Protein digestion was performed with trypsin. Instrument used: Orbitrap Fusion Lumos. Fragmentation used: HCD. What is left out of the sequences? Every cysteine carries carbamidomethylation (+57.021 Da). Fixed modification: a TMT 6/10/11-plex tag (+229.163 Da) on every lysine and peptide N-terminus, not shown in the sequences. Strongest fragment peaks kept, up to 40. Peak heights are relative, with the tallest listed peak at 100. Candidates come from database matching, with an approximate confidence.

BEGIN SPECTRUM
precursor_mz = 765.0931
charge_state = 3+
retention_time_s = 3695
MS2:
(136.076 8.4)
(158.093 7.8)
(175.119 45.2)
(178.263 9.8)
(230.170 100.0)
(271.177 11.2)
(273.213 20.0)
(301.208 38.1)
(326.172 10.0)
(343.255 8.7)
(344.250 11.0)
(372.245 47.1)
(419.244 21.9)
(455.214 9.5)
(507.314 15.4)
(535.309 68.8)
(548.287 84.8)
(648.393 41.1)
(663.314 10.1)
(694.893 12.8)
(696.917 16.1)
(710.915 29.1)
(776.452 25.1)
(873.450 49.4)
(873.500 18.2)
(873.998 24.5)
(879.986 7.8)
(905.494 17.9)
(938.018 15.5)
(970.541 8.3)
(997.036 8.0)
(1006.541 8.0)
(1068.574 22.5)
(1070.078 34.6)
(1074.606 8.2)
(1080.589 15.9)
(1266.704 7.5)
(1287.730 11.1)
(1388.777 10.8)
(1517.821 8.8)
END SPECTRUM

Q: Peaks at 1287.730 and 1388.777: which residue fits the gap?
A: Observed difference: 101.047. Matching residue: threonine (T). Residue mass: 101.048.

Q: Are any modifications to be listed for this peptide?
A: The answer is no.

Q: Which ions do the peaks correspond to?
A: 230.170 is intact tag, 548.287 is y4, 535.309 is b3, 873.450 is y7, 372.245 is b2, 175.119 is y1, 648.393 is b4, 301.208 is b1, 710.915 is b9++, 776.452 is b5, 873.998 is b12++ iso1, 419.244 is y3, 273.213 is a1, 873.500 is b12++, 905.494 is b6, 938.018 is b13++, 507.314 is a3, 694.893 is y10++, 271.177 is y2-NH3, 1287.730 is y9, 344.250 is a2, 1388.777 is y10, 663.314 is y5, 326.172 is internal PLD, 455.214 is internal PLDE, 1517.821 is y11, 136.076 is imm. Y, 1006.541 is b7, 997.036 is y15++, 879.986 is y13++, 158.093 is y1-NH3

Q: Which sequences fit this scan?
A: AAYLQETGKPLDEMLR (prob. 0.99)

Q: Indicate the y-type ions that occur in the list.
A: y1, y3, y4, y5, y7, y9, y10, y11, y13 and y15.

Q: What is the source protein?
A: Annexin (Anxa1, G3I5L3), residues 82 to 97 (not unique: other genes encoding it, 1).

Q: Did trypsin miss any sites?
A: None were missed.

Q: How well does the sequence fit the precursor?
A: Calculated m/z: 765.0924; error: +0.9 ppm.